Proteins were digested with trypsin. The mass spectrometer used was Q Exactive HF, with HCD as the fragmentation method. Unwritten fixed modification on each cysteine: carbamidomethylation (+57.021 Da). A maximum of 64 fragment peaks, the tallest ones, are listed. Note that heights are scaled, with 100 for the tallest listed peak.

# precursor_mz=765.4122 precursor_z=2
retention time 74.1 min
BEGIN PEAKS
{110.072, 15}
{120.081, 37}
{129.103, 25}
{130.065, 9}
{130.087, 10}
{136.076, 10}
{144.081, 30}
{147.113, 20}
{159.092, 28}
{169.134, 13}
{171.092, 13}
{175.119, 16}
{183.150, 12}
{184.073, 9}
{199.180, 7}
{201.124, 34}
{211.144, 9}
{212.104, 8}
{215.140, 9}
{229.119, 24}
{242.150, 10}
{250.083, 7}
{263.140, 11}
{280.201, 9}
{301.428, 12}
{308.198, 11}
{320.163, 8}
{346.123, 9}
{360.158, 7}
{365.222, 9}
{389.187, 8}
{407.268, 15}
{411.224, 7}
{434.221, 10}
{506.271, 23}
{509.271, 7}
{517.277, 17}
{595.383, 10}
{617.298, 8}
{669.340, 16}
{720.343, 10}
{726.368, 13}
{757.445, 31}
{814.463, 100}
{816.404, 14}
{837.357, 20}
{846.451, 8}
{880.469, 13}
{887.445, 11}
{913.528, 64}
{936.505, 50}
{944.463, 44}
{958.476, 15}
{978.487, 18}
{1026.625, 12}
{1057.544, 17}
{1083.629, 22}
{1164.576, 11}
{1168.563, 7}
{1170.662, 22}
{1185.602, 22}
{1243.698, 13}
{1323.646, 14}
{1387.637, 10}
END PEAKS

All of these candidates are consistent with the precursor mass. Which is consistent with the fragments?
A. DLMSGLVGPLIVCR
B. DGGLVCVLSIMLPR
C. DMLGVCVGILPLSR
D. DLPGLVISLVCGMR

A.

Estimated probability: 0.99
Peak assignments:
  175.119 y1 +R
  434.221 y3 +VC
  757.445 y6 +PLI
  814.463 y7 +G
  913.528 y8 +V
  1026.625 y9 +L
  1083.629 y10 +G
  1170.662 y11 +S
  229.119 b2 +DL
  360.158 b3 +M
  617.298 b6 +SGL
  201.124 a2
  389.187 internal-LMSG